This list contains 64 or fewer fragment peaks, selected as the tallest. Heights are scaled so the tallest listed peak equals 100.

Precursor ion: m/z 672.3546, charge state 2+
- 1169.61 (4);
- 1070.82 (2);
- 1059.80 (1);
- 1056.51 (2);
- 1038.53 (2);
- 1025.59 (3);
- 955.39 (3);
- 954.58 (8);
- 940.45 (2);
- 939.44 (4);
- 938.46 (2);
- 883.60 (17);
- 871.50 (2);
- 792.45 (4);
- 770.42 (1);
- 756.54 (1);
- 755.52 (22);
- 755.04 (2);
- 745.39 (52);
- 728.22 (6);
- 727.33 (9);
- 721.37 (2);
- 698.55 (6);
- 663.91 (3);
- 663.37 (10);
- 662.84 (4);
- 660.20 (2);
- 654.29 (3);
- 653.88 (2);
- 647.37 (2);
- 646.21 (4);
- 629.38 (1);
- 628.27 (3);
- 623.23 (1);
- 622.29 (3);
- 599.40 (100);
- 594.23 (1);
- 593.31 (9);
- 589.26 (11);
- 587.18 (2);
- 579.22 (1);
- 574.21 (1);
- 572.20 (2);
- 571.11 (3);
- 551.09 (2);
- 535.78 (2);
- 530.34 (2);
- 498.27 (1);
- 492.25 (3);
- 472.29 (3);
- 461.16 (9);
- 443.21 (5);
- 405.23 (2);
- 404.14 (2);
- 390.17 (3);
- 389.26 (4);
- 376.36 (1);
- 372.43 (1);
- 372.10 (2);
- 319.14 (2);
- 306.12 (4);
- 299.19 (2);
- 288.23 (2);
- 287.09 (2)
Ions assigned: y3 +TLR at 389.26; y5 +PL at 599.40; y6 +V at 698.55; y7 +G at 755.52; y8 +Q at 883.60; y9 +A at 954.58; y10 +A at 1025.59; y11^2+ +C[+57.0215] at 593.31; b3 +SAC[+57.0215] at 319.14; b4 +A at 390.17; b5 +A at 461.16; b6 +Q at 589.26; b7 +G at 646.21; b8 +V at 745.39; b11 +PLT at 1056.51; b12 +L at 1169.61; b5-H2O at 443.21; b7-H2O at 628.27; b8-H2O at 727.33; parent-H2O^2+ at 663.37; b7-H2O isotope at 629.38; b7 isotope at 647.37; y7 isotope at 756.54
Shortlist: {"SAC[+57.0215]AAQGVPLTLR": "confident, 99%"}
Elemental formula: C56H98N18O18S
Calculated mass: 1342.7027 Da
Bonds covered: 10 of 12
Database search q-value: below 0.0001
From protein: S-formylglutathione hydrolase (AB1Y20_017580, A0AB34JN16)
Protein's organism: Prymnesium parvum
Residues the ladder does not order: S1-A2, P9-L10

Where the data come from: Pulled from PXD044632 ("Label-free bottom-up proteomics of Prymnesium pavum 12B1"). Species: Prymnesium parvum. Sample conditions: strain: 12B1; material: lyophilized cell pellet; extract: tryptic peptides (urea/SDS lysate). Peptides were generated by digestion with trypsin. Instrument: Orbitrap Fusion, CID. The fragment scans are low resolution (about ±0.5 m/z).